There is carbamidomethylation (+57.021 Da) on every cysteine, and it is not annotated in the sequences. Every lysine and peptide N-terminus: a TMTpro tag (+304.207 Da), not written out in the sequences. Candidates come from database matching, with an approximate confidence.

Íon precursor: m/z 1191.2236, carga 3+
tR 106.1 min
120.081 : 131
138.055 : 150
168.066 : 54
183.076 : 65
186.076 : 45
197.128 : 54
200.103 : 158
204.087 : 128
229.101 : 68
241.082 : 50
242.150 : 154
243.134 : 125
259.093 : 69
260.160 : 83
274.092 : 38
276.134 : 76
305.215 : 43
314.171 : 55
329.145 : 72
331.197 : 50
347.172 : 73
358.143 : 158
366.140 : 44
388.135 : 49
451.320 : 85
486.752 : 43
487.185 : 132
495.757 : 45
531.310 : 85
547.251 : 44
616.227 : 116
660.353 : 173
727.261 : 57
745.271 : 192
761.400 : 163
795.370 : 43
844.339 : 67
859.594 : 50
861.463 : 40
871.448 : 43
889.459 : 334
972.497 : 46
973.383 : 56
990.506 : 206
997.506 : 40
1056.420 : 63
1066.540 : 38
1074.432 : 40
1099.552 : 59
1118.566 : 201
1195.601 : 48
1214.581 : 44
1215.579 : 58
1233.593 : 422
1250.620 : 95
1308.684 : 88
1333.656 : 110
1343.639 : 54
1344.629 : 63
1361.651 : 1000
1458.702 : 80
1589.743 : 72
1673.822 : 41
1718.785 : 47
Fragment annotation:
260.160: y(2)
331.197: y(3)
531.310: b(2)
660.353: b(3)
761.400: b(4)
889.459: b(5)
990.506: b(6)
1118.566: b(7)
1233.593: b(8)
1361.651: b(9)
1458.702: b(10)
1589.743: b(11)
1718.785: b(12)
242.150: y(2)-H2O
243.134: y(2)-NH3
314.171: y(3)-NH3
871.448: b(5)-H2O
972.497: b(6)-H2O
1215.579: b(8)-H2O
1343.639: b(9)-H2O
1344.629: b(9)-NH3
861.463: a(5)
1333.656: a(9)
200.103: int(QA)
229.101: int(PM)
241.082: int(EE-H2O)
259.093: int(EE)
276.134: int(FQ)
329.145: int(QAE)
347.172: int(AFQ)
358.143: int(PME)
388.135: int(EEE)
487.185: int(PMEE)
616.227: int(PMEEE)
745.271: int(PMEEEE)
120.081: Imm-F
305.215: cleaved tag
Match: PEETQTQDQPMEEEEVETFAFQAEIAQL - probable, 90%
Theoretical neutral mass: 3570.6520 Da; Precursor error: -0.9 ppm; Share of listed intensity explained: 76%; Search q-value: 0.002; Cleavage: one end was not made by the enzyme; Order taken from the database: P1-E2, E13-I25, Q27-L28

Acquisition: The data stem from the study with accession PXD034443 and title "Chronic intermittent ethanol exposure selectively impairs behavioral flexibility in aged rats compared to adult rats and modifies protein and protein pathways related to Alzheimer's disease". This one is from Rattus norvegicus. Sample conditions: material: hippocampus; time: aged (70 weeks old at start); tmt mix: ethanol gavage and water gavage rats; fraction: 2. Digestion was done with trypsin. The data come from Q Exactive HF.